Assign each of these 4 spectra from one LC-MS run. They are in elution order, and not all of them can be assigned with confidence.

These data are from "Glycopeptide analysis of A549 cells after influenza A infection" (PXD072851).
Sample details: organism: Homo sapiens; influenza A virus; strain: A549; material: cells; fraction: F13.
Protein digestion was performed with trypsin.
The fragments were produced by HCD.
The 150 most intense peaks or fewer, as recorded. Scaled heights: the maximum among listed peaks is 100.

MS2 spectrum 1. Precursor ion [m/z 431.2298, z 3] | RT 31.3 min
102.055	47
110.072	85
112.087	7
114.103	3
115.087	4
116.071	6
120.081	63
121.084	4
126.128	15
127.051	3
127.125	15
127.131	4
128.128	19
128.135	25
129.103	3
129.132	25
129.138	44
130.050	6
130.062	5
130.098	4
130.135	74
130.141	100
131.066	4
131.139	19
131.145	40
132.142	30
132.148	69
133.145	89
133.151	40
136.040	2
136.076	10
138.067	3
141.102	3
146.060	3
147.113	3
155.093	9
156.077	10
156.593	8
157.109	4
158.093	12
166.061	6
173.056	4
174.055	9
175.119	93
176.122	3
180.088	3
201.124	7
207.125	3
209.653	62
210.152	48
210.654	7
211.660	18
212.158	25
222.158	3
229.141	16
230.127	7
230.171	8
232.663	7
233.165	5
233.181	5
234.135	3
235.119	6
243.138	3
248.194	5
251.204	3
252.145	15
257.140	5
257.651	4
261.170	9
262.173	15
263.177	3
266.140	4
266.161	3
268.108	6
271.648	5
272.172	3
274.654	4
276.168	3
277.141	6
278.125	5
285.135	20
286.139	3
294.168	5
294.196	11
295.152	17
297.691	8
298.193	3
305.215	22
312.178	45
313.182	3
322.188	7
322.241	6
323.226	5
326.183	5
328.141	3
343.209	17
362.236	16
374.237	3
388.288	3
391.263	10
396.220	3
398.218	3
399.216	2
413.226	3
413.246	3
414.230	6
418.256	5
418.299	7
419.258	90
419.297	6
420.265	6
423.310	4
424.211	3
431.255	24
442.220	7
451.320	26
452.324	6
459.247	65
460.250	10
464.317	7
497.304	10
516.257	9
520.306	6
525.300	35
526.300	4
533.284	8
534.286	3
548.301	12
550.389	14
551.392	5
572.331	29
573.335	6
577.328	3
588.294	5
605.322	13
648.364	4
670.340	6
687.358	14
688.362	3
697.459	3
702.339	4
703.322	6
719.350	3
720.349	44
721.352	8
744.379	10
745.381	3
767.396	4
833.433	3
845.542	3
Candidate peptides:
* (+304.21)-NEGDLFHR (confidence 99%)
Modifications: a TMTpro tag on the N-terminus | Error: +2.7 ppm | Explained intensity: 67% | Backbone bonds with an ion: 7 of 7 | Organism: Homo sapiens
Ion assignments: y1 +R 175.119 | y2 +H 312.178 | y2(2+) 156.593 | y3 +F 459.247 | y3(2+) 230.127 | y4 +L 572.331 | y5 +D 687.358 | y6 +G 744.379 | b1 +(+304.21)-N 419.258 | b2 +E 548.301 | b3 +G 605.322 | b4 +D 720.349 | b5 +L 833.433 | y1-H2O 157.109 | y1-NH3 158.093 | y2-H2O 294.168 | y2-NH3 295.152 | y3-NH3 442.220 | b3-NH3 588.294 | b4-H2O 702.339 | b4-NH3 703.322 | a1 391.263 | a2 520.306 | a3 577.328 | internal GD 173.056 | internal FH-CO 257.140 | internal FH 285.135 | internal GDL 286.139 | internal LFH 398.218 | imm(E) 102.055 | imm(H) 110.072 | imm(R-NH3) 112.087 | imm(F) 120.081 | whole tag 305.215 | reporter 126.128 | reporter 127.125 | reporter 127.131 | reporter 128.128 | reporter 128.135 | reporter 129.132 | reporter 129.138 | reporter 130.135 | reporter 130.141 | reporter 131.139 | reporter 131.145 | reporter 132.142 | reporter 132.148 | reporter 133.145 | reporter 133.151 | imm(F) 13C 121.084 | y1 13C 176.122 | y2 13C 313.182 | b1 13C 420.265 | y3 13C 460.250 | y4 13C 573.335 | y5 13C 688.362 | b4 13C 721.352 | y6 13C 745.381

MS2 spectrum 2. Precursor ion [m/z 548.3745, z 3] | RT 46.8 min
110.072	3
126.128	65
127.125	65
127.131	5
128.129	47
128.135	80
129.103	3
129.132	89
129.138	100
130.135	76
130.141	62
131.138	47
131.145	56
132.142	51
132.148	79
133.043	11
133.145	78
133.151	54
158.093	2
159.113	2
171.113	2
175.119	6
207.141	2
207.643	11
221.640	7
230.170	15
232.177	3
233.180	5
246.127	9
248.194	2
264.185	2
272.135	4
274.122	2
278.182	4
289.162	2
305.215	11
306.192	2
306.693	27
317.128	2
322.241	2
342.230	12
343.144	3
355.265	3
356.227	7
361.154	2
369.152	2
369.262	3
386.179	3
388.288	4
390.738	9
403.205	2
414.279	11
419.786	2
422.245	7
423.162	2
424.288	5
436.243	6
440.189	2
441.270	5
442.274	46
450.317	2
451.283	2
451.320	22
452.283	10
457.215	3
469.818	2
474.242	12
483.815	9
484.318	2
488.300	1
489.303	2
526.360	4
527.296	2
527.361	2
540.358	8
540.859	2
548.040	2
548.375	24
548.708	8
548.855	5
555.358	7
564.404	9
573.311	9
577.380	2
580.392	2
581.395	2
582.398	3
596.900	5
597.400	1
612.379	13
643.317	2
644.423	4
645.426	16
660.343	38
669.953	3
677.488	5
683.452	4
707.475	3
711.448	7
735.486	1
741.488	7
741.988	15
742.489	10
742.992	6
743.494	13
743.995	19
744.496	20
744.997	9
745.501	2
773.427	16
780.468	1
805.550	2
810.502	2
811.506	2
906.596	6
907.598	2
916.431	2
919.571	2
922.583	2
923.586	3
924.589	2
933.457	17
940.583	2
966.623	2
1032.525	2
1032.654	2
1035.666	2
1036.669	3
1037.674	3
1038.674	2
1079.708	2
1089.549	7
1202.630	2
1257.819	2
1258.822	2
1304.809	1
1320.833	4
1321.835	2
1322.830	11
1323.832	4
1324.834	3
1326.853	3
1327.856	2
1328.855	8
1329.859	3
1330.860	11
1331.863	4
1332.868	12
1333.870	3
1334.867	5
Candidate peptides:
* (+304.21)-K(+304.21)TAGIIK(+304.21) (confidence 65%)
* (+304.21)-K(+304.21)TAIGIK(+304.21) (confidence 10%)
* other (confidence 25%)
Ion assignments (best match): y1 +K(+304.21) 451.320 | y2 +I 564.404 | y3 +I 677.488 | y5 +AG 805.550 | y6 +T 906.596 | b1(2+) +(+304.21)-K(+304.21) 369.262 | b2(2+) +T 419.786 | b4 +AG 966.623 | b4(2+) 483.815 | b5 +I 1079.708 | b5(2+) 540.358 | b6(2+) +I 596.900 | prec(3+) 548.375 | whole tag 305.215 | reporter 126.128 | reporter 127.125 | reporter 127.131 | reporter 128.129 | reporter 128.135 | reporter 129.132 | reporter 129.138 | reporter 130.135 | reporter 130.141 | reporter 131.138 | reporter 131.145 | reporter 132.142 | reporter 132.148 | reporter 133.145 | reporter 133.151 | b4(2+) 13C 484.318 | b5(2+) 13C 540.859 | prec(3+) 13C 548.708 | b6(2+) 13C 597.400 | y6 13C 907.598

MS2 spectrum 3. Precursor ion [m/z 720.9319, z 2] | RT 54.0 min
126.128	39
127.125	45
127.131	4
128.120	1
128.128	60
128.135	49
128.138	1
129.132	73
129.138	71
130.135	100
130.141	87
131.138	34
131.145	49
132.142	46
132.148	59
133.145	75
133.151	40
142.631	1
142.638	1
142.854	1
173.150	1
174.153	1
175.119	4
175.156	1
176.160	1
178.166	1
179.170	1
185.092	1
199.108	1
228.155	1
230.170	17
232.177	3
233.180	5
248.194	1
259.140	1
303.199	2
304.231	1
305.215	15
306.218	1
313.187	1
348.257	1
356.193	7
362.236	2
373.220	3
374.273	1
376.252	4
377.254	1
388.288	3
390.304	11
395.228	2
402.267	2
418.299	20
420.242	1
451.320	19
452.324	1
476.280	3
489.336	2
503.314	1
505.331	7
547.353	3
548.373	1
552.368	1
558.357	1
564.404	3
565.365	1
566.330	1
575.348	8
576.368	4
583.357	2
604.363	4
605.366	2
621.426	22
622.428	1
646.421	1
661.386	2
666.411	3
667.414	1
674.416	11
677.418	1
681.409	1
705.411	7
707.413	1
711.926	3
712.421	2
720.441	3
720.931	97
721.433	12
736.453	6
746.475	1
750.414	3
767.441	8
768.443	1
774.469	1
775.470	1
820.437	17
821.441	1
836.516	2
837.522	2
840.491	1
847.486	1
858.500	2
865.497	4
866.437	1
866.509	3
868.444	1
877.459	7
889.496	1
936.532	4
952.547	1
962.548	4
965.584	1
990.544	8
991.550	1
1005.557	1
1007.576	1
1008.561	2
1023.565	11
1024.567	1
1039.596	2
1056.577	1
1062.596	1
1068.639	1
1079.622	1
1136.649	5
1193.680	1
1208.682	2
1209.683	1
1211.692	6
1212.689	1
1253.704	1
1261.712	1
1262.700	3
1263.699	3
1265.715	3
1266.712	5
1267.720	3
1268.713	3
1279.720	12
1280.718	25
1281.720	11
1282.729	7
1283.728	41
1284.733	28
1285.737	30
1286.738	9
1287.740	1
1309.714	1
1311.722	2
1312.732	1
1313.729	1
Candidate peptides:
* (+304.21)-ISAEDGLK(+304.21) (confidence 99%)
Modifications: a TMTpro tag on the N-terminus and a TMTpro tag on K8 | Error: +0.8 ppm | Explained intensity: 75% | Backbone bonds with an ion: 7 of 7
Ion assignments: y1 +K(+304.21) 451.320 | y2 +L 564.404 | y3 +G 621.426 | y4 +D 736.453 | y5 +E 865.497 | y6 +A 936.532 | y7 +S 1023.565 | b1 +(+304.21)-I 418.299 | b2 +S 505.331 | b3 +A 576.368 | b4 +E 705.411 | b5 +D 820.437 | b6 +G 877.459 | b7 +L 990.544 | y5-H2O 847.486 | y7-H2O 1005.557 | b3-H2O 558.357 | a1 390.304 | a3 548.373 | a4 677.418 | a7 962.548 | prec-H2O(2+) 711.926 | prec(2+) 720.931 | whole tag 305.215 | reporter 126.128 | reporter 127.125 | reporter 127.131 | reporter 128.128 | reporter 128.135 | reporter 128.138 | reporter 129.132 | reporter 129.138 | reporter 130.135 | reporter 130.141 | reporter 131.138 | reporter 131.145 | reporter 132.142 | reporter 132.148 | reporter 133.145 | reporter 133.151 | whole tag 13C 306.218 | y1 13C 452.324 | y3 13C 622.428 | prec(2+) 13C 721.433 | b5 13C 821.441 | b7 13C 991.550 | y7 13C 1024.567

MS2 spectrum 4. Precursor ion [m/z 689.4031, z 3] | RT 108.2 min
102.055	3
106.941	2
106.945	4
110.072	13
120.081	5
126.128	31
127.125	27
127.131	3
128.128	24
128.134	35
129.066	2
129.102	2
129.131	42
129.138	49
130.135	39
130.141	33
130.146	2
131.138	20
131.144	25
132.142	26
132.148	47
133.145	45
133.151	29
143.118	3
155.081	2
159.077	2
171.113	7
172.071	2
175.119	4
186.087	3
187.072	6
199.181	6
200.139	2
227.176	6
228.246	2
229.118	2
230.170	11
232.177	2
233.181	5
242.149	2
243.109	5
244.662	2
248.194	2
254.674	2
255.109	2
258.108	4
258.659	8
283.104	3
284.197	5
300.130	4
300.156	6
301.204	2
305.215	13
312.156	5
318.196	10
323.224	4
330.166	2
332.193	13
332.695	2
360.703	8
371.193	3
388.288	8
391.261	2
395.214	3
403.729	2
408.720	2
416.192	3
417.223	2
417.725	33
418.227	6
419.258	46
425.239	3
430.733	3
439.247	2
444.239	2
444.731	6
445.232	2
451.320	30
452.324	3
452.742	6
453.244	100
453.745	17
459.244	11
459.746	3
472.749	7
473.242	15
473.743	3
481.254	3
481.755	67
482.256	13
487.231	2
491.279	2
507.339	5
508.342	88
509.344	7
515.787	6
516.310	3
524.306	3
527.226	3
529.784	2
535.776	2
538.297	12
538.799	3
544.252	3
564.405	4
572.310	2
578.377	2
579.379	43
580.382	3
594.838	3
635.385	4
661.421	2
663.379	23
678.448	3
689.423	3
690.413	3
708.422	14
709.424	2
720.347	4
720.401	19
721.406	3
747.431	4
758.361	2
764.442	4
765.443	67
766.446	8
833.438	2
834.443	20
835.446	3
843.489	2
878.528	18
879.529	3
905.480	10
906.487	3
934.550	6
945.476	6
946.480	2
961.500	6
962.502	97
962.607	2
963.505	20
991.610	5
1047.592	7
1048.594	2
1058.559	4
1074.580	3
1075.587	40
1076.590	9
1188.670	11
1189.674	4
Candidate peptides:
* (+304.21)-NPFGNAGLLLGEAGK(+304.21) (confidence 99%)
Modifications: a TMTpro tag on the N-terminus and a TMTpro tag on K15 | Error: +2.8 ppm | Explained intensity: 70% | Backbone bonds with an ion: 14 of 14 | Organism: Homo sapiens
Ion assignments: y1 +K(+304.21) 451.320 | y2 +G 508.342 | y2(2+) 254.674 | y3 +A 579.379 | y4 +E 708.422 | y5 +G 765.443 | y6 +L 878.528 | y7 +L 991.610 | b1 +(+304.21)-N 419.258 | b2 +P 516.310 | b3 +F 663.379 | b4 +G 720.401 | b5 +N 834.443 | b6 +A 905.480 | b7 +G 962.502 | b8 +L 1075.587 | b9 +L 1188.670 | y4-H2O 690.413 | y5-H2O 747.431 | b7-NH3 945.476 | b8-NH3 1058.559 | a1 391.261 | a3 635.385 | a8 1047.592 | internal AG 129.066 | internal GL-CO 143.118 | internal GE-CO 159.077 | internal GL 171.113 | internal GN 172.071 | internal NA 186.087 | internal GE 187.072 | internal LL-CO 199.181 | internal LL 227.176 | internal AGL 242.149 | internal GNA 243.109 | internal GEA 258.108 | internal GLL 284.197 | internal GNAG 300.130 | internal LGE 300.156 | internal LGEA 371.193 | internal PFGN 416.192 | internal PFGNA 487.231 | internal PFGNAG 544.252 | imm(E) 102.055 | imm(F) 120.081 | whole tag 305.215 | reporter 126.128 | reporter 127.125 | reporter 127.131 | reporter 128.128 | reporter 128.134 | reporter 129.131 | reporter 129.138 | reporter 130.135 | reporter 130.141 | reporter 130.146 | reporter 131.138 | reporter 131.144 | reporter 132.142 | reporter 132.148 | reporter 133.145 | reporter 133.151 | y1 13C 452.324 | y2 13C 509.344 | y3 13C 580.382 | y4 13C 709.424 | b4 13C 721.406 | y5 13C 766.446 | b5 13C 835.446 | y6 13C 879.529 | b6 13C 906.487 | b7-NH3 13C 946.480 | b7 13C 963.505 | a8 13C 1048.594 | b8 13C 1076.590 | b9 13C 1189.674